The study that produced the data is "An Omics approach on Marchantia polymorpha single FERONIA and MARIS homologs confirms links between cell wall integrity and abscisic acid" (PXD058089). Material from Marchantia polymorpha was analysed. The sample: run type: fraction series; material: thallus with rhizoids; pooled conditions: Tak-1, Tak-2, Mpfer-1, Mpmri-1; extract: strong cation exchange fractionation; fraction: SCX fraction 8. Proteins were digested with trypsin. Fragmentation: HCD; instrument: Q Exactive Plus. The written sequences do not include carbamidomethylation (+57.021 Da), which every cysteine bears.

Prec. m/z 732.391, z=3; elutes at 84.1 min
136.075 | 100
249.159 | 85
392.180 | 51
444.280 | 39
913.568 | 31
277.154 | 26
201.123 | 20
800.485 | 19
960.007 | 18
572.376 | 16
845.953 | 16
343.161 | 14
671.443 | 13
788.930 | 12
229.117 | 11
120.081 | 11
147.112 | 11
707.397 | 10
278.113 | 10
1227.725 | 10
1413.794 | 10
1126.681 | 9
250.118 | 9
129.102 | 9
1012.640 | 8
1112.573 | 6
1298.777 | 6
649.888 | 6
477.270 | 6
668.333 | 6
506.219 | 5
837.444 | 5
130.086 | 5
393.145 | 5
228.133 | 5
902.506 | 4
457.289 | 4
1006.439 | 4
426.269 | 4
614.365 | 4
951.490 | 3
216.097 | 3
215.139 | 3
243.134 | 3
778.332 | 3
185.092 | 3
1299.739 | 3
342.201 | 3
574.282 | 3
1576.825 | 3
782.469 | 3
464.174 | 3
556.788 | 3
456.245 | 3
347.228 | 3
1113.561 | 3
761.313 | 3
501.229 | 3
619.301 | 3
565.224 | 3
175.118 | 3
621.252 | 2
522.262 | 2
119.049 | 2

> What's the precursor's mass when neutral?
Subtract 1.00728 from the m/z and multiply the result by 3: 2194.151 Da.

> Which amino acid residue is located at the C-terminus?
Lysine [K].

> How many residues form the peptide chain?
Residues: 19.

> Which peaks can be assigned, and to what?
{"y1-H2O": 129.10, "y1-NH3": 130.09, "imm. Y": 136.08, "y1": 147.11, "PS internal": 185.09, "SL internal": 201.12, "LE-CO internal": 215.14, "TN internal": 216.10, "IN internal": 228.13, "LD internal": 229.12, "LE internal": 243.13, "a2": 249.16, "NY-CO internal": 250.12, "b2": 277.15, "NY internal": 278.11, "LDI internal": 342.20, "DIN internal": 343.16, "y3": 347.23, "b3": 392.18, "y4-H2O": 426.27, "y4": 444.28, "LDIN internal": 456.25, "y8^2+": 457.29, "NYDA internal": 464.17, "y5": 572.38, "y11^2+": 614.37, "b5": 619.30, "y12^2+": 649.89, "y6": 671.44, "y13^2+": 707.40, "y7-H2O": 782.47, "y14^2+": 788.93, "y7": 800.49, "y15-NH3^2+": 837.44, "y15^2+": 845.95, "y8": 913.57, "y17-NH3^2+": 951.49, "y17^2+": 960.01, "y9": 1012.64, "y10": 1126.68, "y11": 1227.73, "y13": 1413.79}

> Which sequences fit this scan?
YLDINYDATNVLEVKPSLK (0.99)

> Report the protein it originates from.
Starch synthase, chloroplastic/amyloplastic (AXG93_1864s1130, A0A176WRS2), residues 374 to 392.

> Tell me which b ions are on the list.
b2, b3 and b5.

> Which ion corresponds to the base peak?
It is imm. Y at m/z 136.075: the immonium ion of tyrosine.